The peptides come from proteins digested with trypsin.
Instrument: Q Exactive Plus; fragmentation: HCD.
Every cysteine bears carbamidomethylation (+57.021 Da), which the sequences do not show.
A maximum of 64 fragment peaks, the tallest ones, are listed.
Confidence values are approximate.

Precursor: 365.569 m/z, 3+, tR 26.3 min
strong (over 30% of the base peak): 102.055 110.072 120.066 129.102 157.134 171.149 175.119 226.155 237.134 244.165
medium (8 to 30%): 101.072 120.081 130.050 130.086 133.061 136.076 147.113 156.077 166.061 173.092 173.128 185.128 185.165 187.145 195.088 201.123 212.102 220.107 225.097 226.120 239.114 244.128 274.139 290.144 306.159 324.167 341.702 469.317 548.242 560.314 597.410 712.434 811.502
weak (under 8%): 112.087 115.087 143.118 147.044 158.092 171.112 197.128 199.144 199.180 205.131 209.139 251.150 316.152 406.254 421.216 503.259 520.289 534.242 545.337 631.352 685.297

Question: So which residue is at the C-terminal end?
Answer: Lysine (K).

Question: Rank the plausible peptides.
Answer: {"AIVVDKPKPK": "secure"}

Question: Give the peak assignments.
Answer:
mz,ion
129.10,y1-H2O
130.09,y1-NH3
147.11,y1
157.13,a2
185.13,b2
226.16,y2-H2O
244.17,y2
406.25,y7^2+
469.32,y4
597.41,y5
712.43,y6
811.50,y7

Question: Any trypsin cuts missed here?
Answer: Zero.

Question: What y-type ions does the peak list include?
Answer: y1, y2, y4, y5, y6 and y7.

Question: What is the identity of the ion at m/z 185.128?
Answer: The ion b2 accounts for m/z 185.128: the first 2 residues (AI), charge 1+.

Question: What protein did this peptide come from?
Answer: Chaperonin 60 subunit alpha 1, chloroplastic (CPN60A1, P21238), residues 565 to 574 (not unique: other genes encoding it, 2).